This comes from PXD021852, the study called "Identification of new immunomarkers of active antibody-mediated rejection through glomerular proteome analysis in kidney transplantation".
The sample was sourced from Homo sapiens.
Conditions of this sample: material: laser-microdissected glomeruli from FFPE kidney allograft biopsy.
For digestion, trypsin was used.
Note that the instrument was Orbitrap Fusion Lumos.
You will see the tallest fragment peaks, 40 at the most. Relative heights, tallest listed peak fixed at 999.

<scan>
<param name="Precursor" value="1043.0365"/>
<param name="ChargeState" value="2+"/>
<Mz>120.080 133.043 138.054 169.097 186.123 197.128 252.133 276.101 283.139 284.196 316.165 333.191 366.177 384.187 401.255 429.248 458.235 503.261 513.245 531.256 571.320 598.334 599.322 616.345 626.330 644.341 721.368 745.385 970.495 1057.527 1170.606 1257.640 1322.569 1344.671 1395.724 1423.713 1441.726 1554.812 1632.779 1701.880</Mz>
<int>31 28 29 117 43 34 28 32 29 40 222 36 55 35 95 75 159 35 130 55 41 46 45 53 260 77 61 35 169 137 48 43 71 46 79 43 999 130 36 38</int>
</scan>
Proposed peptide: GGTPAFLPSSLSPQSSLPAS[+27.9949]R 0.80
Observed mass: 2084.058 Da
Peak annotations:
120.080	imm(F)
169.097	int PA
316.165	int PAF
366.177	b5-18
384.187	b5
429.248	int PAFL
458.235	y4
503.261	a6
513.245	b6-18
531.256	b6
571.320	y5
616.345	a7
626.330	b7-18
644.341	b7
721.368	y14^2
745.385	y7
970.495	y9
1057.527	y10
1170.606	y11
1257.640	y12
1344.671	y13
1423.713	y14-18
1441.726	y14
1554.812	y15
1701.880	y16